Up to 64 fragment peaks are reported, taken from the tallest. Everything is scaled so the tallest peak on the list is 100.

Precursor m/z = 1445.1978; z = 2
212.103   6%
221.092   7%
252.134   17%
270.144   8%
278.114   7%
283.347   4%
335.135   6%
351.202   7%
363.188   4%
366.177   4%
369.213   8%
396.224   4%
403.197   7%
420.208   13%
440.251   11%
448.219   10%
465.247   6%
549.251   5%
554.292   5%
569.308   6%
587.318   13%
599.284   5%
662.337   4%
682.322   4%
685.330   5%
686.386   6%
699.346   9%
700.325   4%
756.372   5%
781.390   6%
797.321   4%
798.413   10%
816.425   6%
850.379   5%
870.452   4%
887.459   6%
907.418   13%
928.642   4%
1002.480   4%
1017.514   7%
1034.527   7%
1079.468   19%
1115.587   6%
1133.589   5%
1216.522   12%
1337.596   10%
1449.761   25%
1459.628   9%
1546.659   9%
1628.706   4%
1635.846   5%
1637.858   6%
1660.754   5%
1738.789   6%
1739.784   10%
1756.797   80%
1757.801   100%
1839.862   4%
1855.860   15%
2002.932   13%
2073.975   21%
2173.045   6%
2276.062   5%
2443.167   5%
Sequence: IGYNPATVAFVPISGWHGDNMLEGSEK - 0.90; or IGYNPATVAFVPISGWHGDNMLEASDK - 0.05
PTMs: none | Elemental formula: C130H193N33O40S | Calculated mass: 2888.3803 Da | Taxon: Dicentrarchus labrax
Labelled peaks, taking the likeliest candidate: 363.188 -> y3 | 420.208 -> y4 | 549.251 -> y5 | 662.337 -> y6 | 907.418 -> y8 | 1079.468 -> y10 | 1216.522 -> y11 | 1459.628 -> y13 | 1546.659 -> y14 | 1756.797 -> y16 | 1855.860 -> y17 | 2002.932 -> y18 | 2073.975 -> y19 | 2173.045 -> y20 | 448.219 -> b4 | 816.425 -> b8 | 887.459 -> b9 | 1034.527 -> b10 | 1133.589 -> b11 | 1738.789 -> y16-H2O | 1739.784 -> y16-NH3 | 599.284 -> b6-NH3 | 699.346 -> b7-H2O | 700.325 -> b7-NH3 | 798.413 -> b8-H2O | 1017.514 -> b10-NH3 | 1115.587 -> b11-H2O | 212.103 -> int(NP) | 221.092 -> int(GY) | 252.134 -> int(PAT-H2O) | 270.144 -> int(PAT) | 278.114 -> int(YN) | 335.135 -> int(GYN) | 369.213 -> int(PATV) | 440.251 -> int(PATVA) | 587.318 -> int(PATVAF) | 1757.801 -> y16 iso1

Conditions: Sample source (organism): Dicentrarchus labrax. Conditions of this sample: material: liver; time: 85 days of feeding. Proteolysis: trypsin. Recorded on Q Exactive.